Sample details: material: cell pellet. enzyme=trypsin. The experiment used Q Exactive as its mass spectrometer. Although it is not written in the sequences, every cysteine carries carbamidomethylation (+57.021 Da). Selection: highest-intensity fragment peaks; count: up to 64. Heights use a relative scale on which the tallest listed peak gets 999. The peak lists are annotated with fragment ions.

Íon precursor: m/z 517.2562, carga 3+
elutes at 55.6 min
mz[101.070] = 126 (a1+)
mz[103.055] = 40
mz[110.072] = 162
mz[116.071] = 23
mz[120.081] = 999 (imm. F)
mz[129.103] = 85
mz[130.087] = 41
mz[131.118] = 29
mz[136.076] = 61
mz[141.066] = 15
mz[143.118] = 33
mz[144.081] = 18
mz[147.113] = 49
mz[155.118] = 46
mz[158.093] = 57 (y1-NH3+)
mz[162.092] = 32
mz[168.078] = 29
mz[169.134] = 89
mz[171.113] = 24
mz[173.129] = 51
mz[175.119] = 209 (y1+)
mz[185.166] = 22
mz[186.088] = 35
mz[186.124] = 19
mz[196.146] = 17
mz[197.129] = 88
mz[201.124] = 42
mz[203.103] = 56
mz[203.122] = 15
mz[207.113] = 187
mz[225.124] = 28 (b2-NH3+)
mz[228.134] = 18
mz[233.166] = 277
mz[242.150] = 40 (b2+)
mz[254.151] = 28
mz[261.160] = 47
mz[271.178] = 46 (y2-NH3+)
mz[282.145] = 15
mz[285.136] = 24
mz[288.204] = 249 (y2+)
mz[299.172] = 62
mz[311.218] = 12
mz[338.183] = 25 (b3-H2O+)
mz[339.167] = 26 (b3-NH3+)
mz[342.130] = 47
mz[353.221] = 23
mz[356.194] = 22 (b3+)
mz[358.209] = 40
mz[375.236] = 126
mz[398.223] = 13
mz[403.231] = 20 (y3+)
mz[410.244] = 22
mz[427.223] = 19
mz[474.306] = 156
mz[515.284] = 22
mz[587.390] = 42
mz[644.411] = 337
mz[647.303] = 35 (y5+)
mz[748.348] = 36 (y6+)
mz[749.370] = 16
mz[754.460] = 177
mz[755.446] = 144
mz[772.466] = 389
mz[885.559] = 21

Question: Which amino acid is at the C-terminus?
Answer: Arginine, symbol R.

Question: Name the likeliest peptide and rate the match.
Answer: QLNVAEFTEDDIR (near certain)
Probable co-eluting peptide: FLQGIVSLR/2 at m/z 516.82, with b2+ 261.16, y3+ 375.24, y4+ 474.31, y5+ 587.39, y6+ 644.41, y7+ 772.47, y8+ 885.56